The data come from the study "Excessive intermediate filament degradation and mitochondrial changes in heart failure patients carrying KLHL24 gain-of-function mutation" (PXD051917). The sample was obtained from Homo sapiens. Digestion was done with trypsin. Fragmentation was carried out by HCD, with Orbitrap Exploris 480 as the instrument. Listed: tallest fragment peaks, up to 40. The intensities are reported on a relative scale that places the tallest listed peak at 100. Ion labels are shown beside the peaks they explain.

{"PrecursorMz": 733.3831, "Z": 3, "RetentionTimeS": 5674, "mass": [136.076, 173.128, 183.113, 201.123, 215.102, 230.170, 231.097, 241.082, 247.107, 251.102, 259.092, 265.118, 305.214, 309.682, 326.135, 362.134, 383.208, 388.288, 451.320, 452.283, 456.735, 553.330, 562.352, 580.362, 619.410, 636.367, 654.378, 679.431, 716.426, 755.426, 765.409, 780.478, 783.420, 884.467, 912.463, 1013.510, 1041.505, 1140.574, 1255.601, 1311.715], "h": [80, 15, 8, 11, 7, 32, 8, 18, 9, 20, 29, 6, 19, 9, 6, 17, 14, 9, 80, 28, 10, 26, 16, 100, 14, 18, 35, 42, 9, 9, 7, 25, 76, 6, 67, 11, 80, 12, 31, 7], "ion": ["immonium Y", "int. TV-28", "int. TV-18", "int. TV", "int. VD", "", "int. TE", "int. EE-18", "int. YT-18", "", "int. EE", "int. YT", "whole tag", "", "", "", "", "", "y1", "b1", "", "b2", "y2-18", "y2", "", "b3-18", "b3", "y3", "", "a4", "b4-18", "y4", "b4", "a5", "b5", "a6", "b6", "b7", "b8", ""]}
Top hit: [TMTpro]-FTTEEEVDYTVEK[TMTpro]
Conf.: very high
Elemental formula: C86[13C]14H154N16[15N]4O34; Precursor error: -0.6 ppm; Bonds covered: 12 of 12; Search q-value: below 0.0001; Measured neutral mass: 2197.127 Da